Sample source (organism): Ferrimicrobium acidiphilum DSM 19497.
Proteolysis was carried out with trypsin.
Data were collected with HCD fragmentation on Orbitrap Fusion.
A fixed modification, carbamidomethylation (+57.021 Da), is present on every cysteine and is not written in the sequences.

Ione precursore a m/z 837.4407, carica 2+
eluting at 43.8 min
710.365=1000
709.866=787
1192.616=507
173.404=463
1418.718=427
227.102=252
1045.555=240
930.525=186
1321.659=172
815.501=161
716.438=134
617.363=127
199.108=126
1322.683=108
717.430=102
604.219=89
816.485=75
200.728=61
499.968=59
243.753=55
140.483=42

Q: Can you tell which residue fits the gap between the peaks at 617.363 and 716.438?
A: That is a gap of 99.075, so it matches valine (V) (residue mass 99.068).

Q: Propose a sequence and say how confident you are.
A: VGVPEFDDVVTEVLR 0.99

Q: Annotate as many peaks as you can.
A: internal PE-CO at 199.108 | internal PE at 227.102 | y5 at 617.363 | y12^2+ at 709.866 | y12^2+ M+1 at 710.365 | y6 at 716.438 | y7 at 815.501 | y8 at 930.525 | y9 at 1045.555 | y10 at 1192.616 | y11 at 1321.659 | y12 at 1418.718

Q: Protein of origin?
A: Glutamyl-tRNA(Gln) amidotransferase subunit A (gatA2, A0A0D8FT49), residues 193 to 207.

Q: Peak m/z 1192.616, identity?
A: The peak at m/z 1192.616 is assigned to y10, which represents the last 10 residues (FDDVVTEVLR), charge 1+.